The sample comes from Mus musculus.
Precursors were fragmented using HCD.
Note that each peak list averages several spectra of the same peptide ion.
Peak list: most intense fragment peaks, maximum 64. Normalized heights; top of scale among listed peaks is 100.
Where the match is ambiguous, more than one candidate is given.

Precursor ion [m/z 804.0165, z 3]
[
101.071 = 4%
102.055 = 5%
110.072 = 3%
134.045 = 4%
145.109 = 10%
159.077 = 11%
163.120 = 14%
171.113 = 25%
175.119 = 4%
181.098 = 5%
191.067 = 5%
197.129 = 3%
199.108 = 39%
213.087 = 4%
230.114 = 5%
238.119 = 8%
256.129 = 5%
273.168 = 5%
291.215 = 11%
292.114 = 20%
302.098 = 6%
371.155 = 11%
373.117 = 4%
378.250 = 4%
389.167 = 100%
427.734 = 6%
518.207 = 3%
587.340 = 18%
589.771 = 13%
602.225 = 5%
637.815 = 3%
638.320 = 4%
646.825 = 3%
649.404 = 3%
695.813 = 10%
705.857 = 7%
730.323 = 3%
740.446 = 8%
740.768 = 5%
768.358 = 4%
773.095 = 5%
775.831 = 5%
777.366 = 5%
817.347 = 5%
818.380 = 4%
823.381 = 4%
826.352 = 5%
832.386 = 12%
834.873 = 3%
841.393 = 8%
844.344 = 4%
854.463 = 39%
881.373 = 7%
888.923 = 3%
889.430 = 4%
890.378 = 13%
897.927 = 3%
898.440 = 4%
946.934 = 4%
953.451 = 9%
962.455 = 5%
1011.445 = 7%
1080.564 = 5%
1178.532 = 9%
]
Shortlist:
  [+144.1021]-QSARPST[+79.9663]PEPDC[+57.0215]TQLEPTGD: 60%
  [+144.1021]-QSARPS[+79.9663]TPEPDC[+57.0215]TQLEPTGD: 35%
Localization is not certain.
Assigned peaks (top candidate):
  389.167 y4+
  854.463 b7-H3PO4+
  199.108 internal PT
  171.113 internal PT-CO
  292.114 y3+
  587.340 b4+
  589.771 b9++
  890.378 b14++
  371.155 y4-H2O+
  159.077 internal SA
  145.109 intact tag
  695.813 b11++
  1178.532 b9+
  238.119 internal PTG-H2O
  841.393 b14-H3PO4++
  1011.445 b16++
  881.373 b14-H2O++
  427.734 b7-H3PO4++
  273.168 b1+
  602.225 internal PDC[+57.0215]TQ
  181.098 internal PT-H2O
  817.347 b13-H2O++
  102.055 E immonium
  1080.564 b9-H3PO4+
  256.129 internal PTG
  826.352 b13++
  191.067 y2+
  775.831 b12++
  962.455 b16-H3PO4++
  777.366 b13-H3PO4++
  230.114 internal TQ
  101.071 Q immonium
  373.117 internal PDC[+57.0215]
  213.087 internal PD
  898.440 b15-H3PO4++ 13C
  946.934 b15++
  134.045 y1+
  646.825 b11-H3PO4++
  897.927 b15-H3PO4++
  518.207 y5+